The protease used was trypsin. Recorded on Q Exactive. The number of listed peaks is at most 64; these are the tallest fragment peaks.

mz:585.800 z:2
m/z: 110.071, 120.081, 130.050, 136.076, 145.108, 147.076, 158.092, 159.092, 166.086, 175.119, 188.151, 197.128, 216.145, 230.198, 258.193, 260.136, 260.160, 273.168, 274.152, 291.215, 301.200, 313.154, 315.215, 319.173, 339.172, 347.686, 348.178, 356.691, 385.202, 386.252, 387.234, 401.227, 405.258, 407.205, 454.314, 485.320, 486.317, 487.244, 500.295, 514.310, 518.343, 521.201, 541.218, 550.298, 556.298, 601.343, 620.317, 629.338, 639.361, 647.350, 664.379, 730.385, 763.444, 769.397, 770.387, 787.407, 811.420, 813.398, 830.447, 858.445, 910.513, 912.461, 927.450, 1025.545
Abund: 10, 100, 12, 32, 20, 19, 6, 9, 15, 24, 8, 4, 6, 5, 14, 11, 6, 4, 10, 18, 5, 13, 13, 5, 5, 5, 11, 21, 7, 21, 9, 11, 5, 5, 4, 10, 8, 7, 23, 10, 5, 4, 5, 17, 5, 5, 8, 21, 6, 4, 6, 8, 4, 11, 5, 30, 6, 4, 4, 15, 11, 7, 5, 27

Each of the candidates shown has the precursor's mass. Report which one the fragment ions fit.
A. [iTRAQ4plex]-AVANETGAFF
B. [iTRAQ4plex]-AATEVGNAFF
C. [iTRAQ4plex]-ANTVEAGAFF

Option A: [iTRAQ4plex]-AVANETGAFF.

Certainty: 0.99
Matched peaks:
120.081  imm F
145.108  whole tag
166.086  y1
188.151  a1
216.145  b1
313.154  y2
315.215  b2
386.252  b3
500.295  b4
601.343  a5
629.338  b5
730.385  b6
769.397  b7-H2O
770.387  b7-NH3
787.407  b7
830.447  a8
858.445  b8